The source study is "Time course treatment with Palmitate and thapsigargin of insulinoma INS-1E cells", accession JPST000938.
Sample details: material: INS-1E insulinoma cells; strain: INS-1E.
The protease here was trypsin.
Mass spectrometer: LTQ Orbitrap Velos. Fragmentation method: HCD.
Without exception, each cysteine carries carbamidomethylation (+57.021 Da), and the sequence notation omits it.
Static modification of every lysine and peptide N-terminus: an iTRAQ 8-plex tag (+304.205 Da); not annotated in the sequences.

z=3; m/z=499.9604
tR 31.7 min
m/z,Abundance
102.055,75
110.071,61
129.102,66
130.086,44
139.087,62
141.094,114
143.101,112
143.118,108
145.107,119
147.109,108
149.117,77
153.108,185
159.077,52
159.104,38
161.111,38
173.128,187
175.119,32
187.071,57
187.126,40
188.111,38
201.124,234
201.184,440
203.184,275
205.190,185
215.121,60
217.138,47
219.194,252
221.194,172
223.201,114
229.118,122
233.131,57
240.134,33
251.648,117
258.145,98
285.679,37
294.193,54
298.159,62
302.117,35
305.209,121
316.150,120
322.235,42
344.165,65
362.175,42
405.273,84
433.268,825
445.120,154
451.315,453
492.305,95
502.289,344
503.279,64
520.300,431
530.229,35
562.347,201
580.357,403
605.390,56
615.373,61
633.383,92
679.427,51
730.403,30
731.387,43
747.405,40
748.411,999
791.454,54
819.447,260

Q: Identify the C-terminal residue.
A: It is lysine (K).

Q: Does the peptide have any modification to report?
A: Modifications to report: none.

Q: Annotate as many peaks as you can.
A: 748.411 = b4 | 433.268 = b1 | 451.315 = y1 | 520.300 = b2 | 580.357 = y2 | 502.289 = b2-H2O | 819.447 = b5 | 201.124 = int. SL | 562.347 = y2-H2O | 173.128 = int. SL-CO | 229.118 = int. LD | 305.209 = intact tag | 316.150 = int. SLD | 492.305 = a2 | 633.383 = b3 | 405.273 = a1 | 102.055 = immonium E | 503.279 = b2-NH3 | 615.373 = b3-H2O | 187.071 = int. DA | 605.390 = a3 | 791.454 = a5 | 159.077 = int. DA-CO | 679.427 = y3 | 731.387 = b4-NH3 | 730.403 = b4-H2O

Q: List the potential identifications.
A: QSLDAVEK
Certainty: near certain
Close rivals: none

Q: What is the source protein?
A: Carnitine O-palmitoyltransferase 1, liver isoform (Cpt1a, P32198, Rattus norvegicus), residues 406 to 413.

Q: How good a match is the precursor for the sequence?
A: The deviation from the calculated m/z of 499.9626 is -4.4 ppm.

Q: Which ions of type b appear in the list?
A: b1, b2, b3, b4 and b5.

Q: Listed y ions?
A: y1, y2 and y3.